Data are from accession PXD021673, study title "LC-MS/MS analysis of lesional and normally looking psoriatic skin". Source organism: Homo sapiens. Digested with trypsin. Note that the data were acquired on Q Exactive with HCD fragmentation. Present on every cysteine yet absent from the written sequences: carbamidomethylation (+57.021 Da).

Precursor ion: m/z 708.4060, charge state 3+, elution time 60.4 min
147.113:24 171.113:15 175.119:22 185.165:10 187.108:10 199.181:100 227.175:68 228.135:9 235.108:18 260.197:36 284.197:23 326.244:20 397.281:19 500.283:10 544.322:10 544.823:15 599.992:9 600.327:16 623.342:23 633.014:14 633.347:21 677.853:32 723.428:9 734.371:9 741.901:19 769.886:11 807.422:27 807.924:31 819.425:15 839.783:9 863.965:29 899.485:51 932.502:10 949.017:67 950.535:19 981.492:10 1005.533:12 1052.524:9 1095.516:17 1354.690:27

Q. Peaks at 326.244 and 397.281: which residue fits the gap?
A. A residue mass of 71.037, that of alanine (A), matches the observed gap of 71.037.

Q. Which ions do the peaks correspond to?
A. y1 at 147.113 | y2 at 260.197 | y5 at 623.342 | y11 at 1354.690 | y11++ at 677.853 | y12++ at 741.901 | y13++ at 807.422 | y14++ at 863.965 | y15++ at 899.485 | y15+++ at 599.992 | y16++ at 949.017 | y16+++ at 633.014 | b2 at 227.175 | b3 at 326.244 | b4 at 397.281 | b16++ at 932.502 | a2 at 199.181 | int(VA) at 171.113 | int(AY) at 235.108 | int(IVA) at 284.197 | y15+++ 13C at 600.327 | y16+++ 13C at 633.347 | y13++ 13C at 807.924

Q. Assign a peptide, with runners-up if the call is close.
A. LIVALMKPSRLYDAYELK
P(correct): 99%